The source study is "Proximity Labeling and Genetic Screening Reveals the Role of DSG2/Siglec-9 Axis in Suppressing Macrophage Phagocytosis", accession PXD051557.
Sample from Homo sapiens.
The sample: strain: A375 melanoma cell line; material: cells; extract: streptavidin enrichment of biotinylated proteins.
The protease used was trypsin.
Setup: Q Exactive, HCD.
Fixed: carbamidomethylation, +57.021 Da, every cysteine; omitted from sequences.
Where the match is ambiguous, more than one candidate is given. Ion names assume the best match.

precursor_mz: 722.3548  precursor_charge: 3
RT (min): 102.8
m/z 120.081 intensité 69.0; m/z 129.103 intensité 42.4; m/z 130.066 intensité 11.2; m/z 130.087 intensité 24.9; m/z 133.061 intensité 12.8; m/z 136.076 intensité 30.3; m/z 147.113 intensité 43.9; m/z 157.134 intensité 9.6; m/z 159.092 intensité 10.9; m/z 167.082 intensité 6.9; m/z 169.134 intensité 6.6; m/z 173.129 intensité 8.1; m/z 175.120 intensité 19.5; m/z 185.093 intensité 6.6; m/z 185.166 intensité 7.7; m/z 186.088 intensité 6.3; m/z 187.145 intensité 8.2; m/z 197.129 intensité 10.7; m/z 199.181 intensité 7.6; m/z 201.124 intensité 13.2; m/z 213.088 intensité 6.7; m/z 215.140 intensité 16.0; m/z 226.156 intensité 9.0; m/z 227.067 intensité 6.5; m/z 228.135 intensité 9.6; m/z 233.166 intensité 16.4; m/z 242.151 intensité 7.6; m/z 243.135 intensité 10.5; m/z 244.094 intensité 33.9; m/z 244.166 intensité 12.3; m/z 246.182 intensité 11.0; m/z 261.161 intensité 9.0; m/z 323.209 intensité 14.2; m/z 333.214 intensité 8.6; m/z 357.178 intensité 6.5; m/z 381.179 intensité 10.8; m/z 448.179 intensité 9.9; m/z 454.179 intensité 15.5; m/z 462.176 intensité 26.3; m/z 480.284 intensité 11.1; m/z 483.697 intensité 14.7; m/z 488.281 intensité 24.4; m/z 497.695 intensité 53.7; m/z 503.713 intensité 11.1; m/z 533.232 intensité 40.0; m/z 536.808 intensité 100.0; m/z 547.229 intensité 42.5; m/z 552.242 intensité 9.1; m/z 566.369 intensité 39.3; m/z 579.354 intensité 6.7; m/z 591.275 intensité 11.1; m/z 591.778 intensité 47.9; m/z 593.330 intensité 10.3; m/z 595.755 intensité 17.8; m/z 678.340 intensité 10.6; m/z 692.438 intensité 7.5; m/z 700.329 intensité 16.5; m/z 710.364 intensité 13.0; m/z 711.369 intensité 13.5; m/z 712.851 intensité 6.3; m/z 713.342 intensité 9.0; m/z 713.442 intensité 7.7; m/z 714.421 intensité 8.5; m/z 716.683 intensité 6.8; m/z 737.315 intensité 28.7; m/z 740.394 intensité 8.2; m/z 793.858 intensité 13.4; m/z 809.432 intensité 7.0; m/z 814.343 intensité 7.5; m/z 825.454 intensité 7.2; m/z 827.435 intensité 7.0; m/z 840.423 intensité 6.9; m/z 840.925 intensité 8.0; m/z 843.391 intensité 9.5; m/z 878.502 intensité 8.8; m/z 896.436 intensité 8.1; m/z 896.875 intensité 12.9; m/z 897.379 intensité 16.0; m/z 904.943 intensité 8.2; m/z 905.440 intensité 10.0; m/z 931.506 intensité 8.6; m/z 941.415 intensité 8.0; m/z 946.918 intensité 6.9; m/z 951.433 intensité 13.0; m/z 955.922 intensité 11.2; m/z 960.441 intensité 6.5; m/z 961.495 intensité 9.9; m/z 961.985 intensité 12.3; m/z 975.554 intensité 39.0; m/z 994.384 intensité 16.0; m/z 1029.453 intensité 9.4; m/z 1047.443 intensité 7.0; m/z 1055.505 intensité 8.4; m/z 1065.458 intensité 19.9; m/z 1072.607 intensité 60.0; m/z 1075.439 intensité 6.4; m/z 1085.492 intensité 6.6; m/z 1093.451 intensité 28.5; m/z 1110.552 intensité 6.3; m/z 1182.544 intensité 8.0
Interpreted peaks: y1 = 147.113 | y2 = 246.182 | y3 = 333.214 | y4 = 480.284 | y5 = 579.354 | y6 = 692.438 | y8 = 878.502 | y9 = 975.554 | y9^2 = 488.281 | y10 = 1072.607 | y10^2 = 536.808 | y16^2 = 840.423 | y17^2 = 904.943 | y18^2 = 961.495 | b2 = 244.094 | b3 = 357.178 | b9 = 994.384 | b10 = 1093.451 | y1-18 = 129.103 | y1-17 = 130.087 | y17-17^2 = 896.436 | b2-17 = 227.067 | b10-18 = 1075.439 | a10 = 1065.458 | parent-17^3 = 716.683 | int PPAD = 381.179 | int PPADIV = 593.330 | imm F = 120.081 | y16^2 13C = 840.925 | y17^2 13C = 905.440
Top candidate: DQLEAAQEAVPPADIVFSVK with a calcium ion in place of two protons (+37.947 Da); the site is not settled
Confidence: 90%
Protein match: Chondroitin sulfate proteoglycan 4 (CSPG4, Q6UVK1)